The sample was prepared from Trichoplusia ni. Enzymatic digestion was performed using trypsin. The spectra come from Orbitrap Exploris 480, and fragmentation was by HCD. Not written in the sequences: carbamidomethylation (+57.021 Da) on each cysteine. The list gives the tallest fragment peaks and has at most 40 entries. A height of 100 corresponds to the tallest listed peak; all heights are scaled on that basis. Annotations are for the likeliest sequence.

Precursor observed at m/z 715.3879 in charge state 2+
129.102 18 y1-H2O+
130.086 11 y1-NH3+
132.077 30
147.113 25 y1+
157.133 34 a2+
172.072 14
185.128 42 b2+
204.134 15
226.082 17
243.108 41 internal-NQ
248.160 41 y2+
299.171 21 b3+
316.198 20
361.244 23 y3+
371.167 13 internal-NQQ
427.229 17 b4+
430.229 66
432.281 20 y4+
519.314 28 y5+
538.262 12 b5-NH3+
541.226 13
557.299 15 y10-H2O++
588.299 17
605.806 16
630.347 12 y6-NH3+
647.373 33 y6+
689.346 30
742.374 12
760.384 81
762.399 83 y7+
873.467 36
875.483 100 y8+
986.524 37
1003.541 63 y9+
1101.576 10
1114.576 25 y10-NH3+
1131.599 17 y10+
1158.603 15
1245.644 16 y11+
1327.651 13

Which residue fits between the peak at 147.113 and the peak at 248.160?
Spacing 101.047 -> threonine (T), residue mass 101.048.

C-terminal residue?
K, lysine.

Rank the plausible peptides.
LANQQLDQSALTK
Assignment confidence: confident

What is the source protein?
Proline-, glutamic acid- and leucine-rich protein 1-like isoform X1 (LOC113497688, A0A7E5VXV9), residues 346 to 358.